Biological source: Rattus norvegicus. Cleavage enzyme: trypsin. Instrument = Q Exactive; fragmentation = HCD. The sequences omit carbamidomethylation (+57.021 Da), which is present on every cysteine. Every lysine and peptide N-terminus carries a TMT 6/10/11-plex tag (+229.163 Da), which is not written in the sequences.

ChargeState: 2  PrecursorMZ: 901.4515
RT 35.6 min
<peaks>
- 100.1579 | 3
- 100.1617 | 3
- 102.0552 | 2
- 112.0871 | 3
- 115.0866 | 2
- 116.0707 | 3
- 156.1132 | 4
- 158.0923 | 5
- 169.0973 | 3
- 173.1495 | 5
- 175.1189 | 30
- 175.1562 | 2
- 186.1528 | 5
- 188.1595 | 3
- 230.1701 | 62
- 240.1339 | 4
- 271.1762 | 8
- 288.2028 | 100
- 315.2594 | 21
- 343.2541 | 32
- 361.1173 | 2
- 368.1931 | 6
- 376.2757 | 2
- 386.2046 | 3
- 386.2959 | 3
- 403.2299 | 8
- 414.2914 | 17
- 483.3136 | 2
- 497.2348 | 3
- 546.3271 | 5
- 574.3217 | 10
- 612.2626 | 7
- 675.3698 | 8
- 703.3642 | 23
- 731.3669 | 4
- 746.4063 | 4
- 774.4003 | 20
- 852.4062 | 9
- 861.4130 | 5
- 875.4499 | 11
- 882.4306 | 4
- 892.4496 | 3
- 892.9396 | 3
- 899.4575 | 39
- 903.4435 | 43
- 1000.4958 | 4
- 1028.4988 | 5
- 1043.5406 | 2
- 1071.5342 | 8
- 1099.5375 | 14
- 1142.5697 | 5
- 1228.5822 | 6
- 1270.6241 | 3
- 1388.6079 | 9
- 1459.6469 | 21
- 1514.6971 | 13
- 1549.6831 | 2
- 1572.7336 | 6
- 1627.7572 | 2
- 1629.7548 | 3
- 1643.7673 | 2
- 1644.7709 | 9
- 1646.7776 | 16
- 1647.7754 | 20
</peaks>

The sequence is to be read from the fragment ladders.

The precursor's neutral mass is 1800.888 Da, given m/z 901.4515 and charge 2+.

The y series goes from the C-terminus, and its starting value is water plus a proton (19.018):
y1 175.1189: +156.1011 = R
y2 288.2028: +113.0839 = L/I
y3 403.2299: +115.0271 = D
y? 731.3669: +328.1370 = an unread stretch
y? 899.4575: +168.0906 = maybe A + P; order not shown
y? 1028.4988: +129.0413 = E
y? 1099.5375: +71.0387 = A
y? 1228.5822: +129.0447 = E
y? 1388.6079: +160.0257 = C(+57.02)
y? 1459.6469: +71.0390 = A
Gap between the last y ion and the whole peptide (MH+): 342.25 = L/I with the terminal +229.16

b ions in order from the N-terminus, measured from a proton (1.007):
b1 343.2541: +342.2468 = L/I with the terminal +229.16
b2 414.2914: +71.0373 = A
b3 574.3217: +160.0303 = C(+57.02)
b4 703.3642: +129.0425 = E
b5 774.4003: +71.0361 = A
b6 903.4435: +129.0432 = E
b7 1000.4958: +97.0523 = P
b8 1071.5342: +71.0384 = A
b9 1142.5697: +71.0355 = A
b10 1270.6241: +128.0544 = Q
b12 1514.6971: +244.0730 = maybe D + E, or M(+15.99) + P; order not shown
Whole peptide (MH+, less water) minus the last b ion: 269.19 = maybe L/I + R; order not shown

Between the cleavages of b 1270.6241 and y 403.2299, by the precursor mass: 129.05 = E

matched_peptide = LACEAEPAAQEDLR; calculated_mass = 1800.888 Da. Note that the steps do not separate L from I.

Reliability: 99%
Assignments: 175.1189 = y1, 288.2028 = y2, 403.2299 = y3, 731.3669 = y6, 899.4575 = y8, 1028.4988 = y9, 1099.5375 = y10, 1228.5822 = y11, 1388.6079 = y12, 1459.6469 = y13, 343.2541 = b1, 414.2914 = b2, 574.3217 = b3, 703.3642 = b4, 774.4003 = b5, 903.4435 = b6, 1000.4958 = b7, 1071.5342 = b8, 1142.5697 = b9, 1270.6241 = b10, 1514.6971 = b12, 158.0923 = y1-NH3, 271.1762 = y2-NH3, 386.2046 = y3-NH3, 882.4306 = y8-NH3, 315.2594 = a1, 386.2959 = a2, 546.3271 = a3, 675.3698 = a4, 746.4063 = a5, 875.4499 = a6, 1043.5406 = a8, 892.4496 = p-H2O^2, 892.9396 = p-NH3^2, 169.0973 = int. PA, 240.1339 = int. PAA, 361.1173 = int. ACE, 368.1931 = int. PAAQ, 497.2348 = int. PAAQE, 612.2626 = int. PAAQED, 102.0552 = immonium E, 112.0871 = immonium R-NH3, 230.1701 = cleaved tag